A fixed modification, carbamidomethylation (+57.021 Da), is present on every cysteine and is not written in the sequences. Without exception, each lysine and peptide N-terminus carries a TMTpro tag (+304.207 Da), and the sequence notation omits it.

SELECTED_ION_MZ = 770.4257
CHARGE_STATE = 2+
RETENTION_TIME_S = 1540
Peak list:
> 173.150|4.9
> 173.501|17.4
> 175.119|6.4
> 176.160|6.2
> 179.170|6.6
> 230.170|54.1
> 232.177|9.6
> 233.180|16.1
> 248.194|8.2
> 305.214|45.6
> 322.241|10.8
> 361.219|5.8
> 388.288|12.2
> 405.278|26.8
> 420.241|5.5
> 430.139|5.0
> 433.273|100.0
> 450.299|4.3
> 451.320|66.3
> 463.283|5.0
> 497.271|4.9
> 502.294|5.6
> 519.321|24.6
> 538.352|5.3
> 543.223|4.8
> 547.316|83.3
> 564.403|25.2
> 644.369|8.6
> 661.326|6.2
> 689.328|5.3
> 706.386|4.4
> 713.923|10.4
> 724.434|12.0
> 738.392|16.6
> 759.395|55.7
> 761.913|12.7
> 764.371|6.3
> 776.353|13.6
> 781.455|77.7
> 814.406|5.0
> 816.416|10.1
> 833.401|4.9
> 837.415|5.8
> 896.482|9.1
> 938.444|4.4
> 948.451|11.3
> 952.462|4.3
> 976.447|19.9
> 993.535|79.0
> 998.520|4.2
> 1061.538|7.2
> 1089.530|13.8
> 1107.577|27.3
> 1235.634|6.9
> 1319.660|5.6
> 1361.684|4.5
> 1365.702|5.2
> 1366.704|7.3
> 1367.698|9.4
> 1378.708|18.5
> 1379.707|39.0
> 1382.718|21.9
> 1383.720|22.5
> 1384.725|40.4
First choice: QNPDGCLK, probability 99%
Molecular formula: C53[13C]14H112N14[15N]4O20S
Calculated monoisotopic mass: 1538.8372 Da
Precursor error: -0.2 ppm
Intensity explained: 62%
Bonds covered: 7 of 7
Source protein: Heparan sulfate proteoglycan 2 (Hspg2, F1LTJ5)
Organism: Rattus norvegicus
Precursor neutral mass: 1538.837 Da
What each peak is: 433.273 (b1+), 547.316 (b2+), 993.535 (y6+), 781.455 (y4+), 451.320 (y1+), 759.395 (b4+), 305.214 (intact tag), 1107.577 (y7+), 405.278 (a1+), 564.403 (y2+), 519.321 (a2+), 976.447 (b6+), 1089.530 (b7+), 761.913 (precursor-NH3++), 724.434 (y3+), 948.451 (a6+), 816.416 (b5+), 896.482 (y5+), 644.369 (b3+), 1061.538 (a7+), 430.139 (internal-PDGC), 497.271 (y6++), 543.223 (internal-PDGCL)

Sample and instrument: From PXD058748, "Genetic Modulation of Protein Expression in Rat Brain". Sample origin: Rattus norvegicus. Sample conditions: material: whole brain. Proteolysis: trypsin. Acquisition: HCD on Orbitrap Fusion.